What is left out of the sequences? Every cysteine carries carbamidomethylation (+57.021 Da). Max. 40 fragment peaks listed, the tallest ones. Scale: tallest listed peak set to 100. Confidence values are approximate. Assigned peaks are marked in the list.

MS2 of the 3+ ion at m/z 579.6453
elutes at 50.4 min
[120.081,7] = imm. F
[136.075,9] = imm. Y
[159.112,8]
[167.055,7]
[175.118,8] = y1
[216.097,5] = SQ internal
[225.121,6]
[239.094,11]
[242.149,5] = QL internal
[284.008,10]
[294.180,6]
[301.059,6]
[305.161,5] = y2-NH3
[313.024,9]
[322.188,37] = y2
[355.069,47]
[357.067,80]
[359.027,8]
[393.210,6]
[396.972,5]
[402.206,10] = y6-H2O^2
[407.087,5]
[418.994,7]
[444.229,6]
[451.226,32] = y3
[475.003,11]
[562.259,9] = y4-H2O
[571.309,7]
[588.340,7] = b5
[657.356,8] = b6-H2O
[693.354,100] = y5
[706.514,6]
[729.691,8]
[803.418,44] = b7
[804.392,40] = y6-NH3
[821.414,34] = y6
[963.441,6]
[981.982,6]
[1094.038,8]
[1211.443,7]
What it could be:
1) YPLTISQLQIEEFR: confident, 99%
PTMs: none; Chemical formula: C80H125N19O24; Intensity explained: 56%; Cleavages seen: 7 of 13; Protein match: Carbonic anhydrase-related protein (CA8, P35219); Species: Homo sapiens; Precursor neutral mass: 1735.914 Da

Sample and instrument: In terms of species, the sample is from Homo sapiens. The proteins had been digested by trypsin. Fragmentation mode: HCD.